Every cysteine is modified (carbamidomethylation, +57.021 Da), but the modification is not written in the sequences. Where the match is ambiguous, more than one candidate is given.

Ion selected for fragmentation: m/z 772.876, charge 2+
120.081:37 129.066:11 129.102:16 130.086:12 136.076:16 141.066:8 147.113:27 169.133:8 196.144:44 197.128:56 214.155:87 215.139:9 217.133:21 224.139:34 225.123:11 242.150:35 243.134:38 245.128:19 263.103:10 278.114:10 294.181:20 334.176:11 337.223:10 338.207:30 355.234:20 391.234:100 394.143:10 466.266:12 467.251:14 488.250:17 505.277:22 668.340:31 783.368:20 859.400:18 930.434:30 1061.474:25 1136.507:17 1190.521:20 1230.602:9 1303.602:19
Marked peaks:
147.11  y1
294.18  y2
391.23  y3
505.28  y4
668.34  y5
783.37  y6
930.43  y7
1061.47  y8
1190.52  y9
1303.60  y10
242.15  b2
355.23  b3
129.10  y1-H2O
130.09  y1-NH3
488.25  y4-NH3
224.14  b2-H2O
225.12  b2-NH3
337.22  b3-H2O
338.21  b3-NH3
466.27  b4-H2O
467.25  b4-NH3
859.40  b7-H2O
1136.51  b9-H2O
214.16  a2
215.14  int(LE-CO)
217.13  int(PF-CO)
243.13  int(LE)
245.13  int(PF)
263.10  int(FD)
278.11  int(YN)
394.14  int(MFD)
120.08  imm. F
136.08  imm. Y
Hits:
1) QLLEMFDYNPFK [firm]
Modifications: none
Explained intensity: 85%
Neutral mass: 1543.737 Da
Cleavage: one end was not made by the enzyme

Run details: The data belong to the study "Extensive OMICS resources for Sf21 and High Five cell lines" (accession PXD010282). Species listed for the study: Spodoptera frugiperda and Trichoplusia ni. Sample details: strain: Sf21; material: cells; extract: tryptic peptides, high pH reversed-phase prefractionated; method: MaxQuant Andromeda peak list, HCD FTMS. The sample was digested using trypsin. The peak lists were processed by MaxQuant, which moves fragments of known charge to their 1+ m/z.